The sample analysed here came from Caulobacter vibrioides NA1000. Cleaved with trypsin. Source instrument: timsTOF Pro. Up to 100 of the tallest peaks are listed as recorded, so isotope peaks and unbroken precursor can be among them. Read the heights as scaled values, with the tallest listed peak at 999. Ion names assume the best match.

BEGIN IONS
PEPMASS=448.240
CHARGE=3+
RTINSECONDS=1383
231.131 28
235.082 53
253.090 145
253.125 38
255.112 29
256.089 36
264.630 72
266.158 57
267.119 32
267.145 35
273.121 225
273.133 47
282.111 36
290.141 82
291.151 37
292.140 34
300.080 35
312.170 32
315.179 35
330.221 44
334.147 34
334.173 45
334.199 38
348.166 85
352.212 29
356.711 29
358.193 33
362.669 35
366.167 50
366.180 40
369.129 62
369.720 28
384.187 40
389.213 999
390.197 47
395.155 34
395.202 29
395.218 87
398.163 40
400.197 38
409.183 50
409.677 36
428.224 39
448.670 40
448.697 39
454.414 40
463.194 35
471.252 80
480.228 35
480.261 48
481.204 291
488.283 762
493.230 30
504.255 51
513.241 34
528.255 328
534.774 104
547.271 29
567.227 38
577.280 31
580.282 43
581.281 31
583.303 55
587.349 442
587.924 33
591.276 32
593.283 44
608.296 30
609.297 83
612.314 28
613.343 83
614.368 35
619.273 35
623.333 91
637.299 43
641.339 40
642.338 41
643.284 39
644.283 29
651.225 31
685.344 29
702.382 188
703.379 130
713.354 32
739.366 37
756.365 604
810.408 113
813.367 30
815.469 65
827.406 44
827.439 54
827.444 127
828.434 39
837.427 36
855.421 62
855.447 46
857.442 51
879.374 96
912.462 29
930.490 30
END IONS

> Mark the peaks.
264.630 is b4^2, 266.158 is KH internal, 273.121 is y2-17, 290.141 is y2, 312.170 is b5-18^2, 389.213 is y3, 395.218 is b3-18, 428.224 is b7^2, 471.252 is y4-17, 481.204 is HDID internal, 488.283 is y4, 528.255 is b4, 587.349 is y5, 613.343 is a5, 623.333 is b5-18, 641.339 is b5, 685.344 is y6-17, 702.382 is y6, 756.365 is b6, 815.469 is y7, 827.439 is a7, 837.427 is b7-18, 855.447 is b7, 912.462 is y8-18, 930.490 is y8

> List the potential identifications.
FKHDIDVVVDR, very high

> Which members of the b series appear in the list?
b4, b5, b6 and b7.

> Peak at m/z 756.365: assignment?
The peak at m/z 756.365 belongs to b6, i.e. the first 6 residues (FKHDID), charge 1+.

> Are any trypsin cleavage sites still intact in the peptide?
Yes, 1: after K2.